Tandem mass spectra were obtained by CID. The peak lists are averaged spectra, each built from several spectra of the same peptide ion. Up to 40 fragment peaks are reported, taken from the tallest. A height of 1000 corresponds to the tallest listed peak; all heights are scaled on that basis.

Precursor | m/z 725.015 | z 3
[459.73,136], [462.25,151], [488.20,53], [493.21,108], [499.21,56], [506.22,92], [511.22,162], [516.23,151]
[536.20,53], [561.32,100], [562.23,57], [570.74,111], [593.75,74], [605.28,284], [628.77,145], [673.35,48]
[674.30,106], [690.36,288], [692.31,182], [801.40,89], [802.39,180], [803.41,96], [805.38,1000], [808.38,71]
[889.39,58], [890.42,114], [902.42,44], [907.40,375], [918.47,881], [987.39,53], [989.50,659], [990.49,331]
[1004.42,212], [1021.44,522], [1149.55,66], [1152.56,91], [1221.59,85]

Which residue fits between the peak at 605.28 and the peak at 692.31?
Peak-to-peak difference 87.03; matches serine (S), residue mass 87.03.

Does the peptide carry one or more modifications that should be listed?
Yes. To report: deamidation on N2.

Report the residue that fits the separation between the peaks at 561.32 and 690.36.
The distance between the peaks is 129.04, which fits the residue mass of glutamate (E), 129.04.

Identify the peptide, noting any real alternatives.
1) VN(+0.98)YAGVSTNNYALDEVSEVK - confident, 99%

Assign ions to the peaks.
mz,ion
459.73,y8++
462.25,y4
488.20,b5-H2O
506.22,b5
561.32,y5
605.28,b6
674.30,b7-H2O
690.36,y6
692.31,b7
805.38,y7
889.39,b9-H2O
907.40,b9
918.47,y8
989.50,y9
990.49,y9 isotope
1004.42,b10-NH3
1021.44,b10
1152.56,y10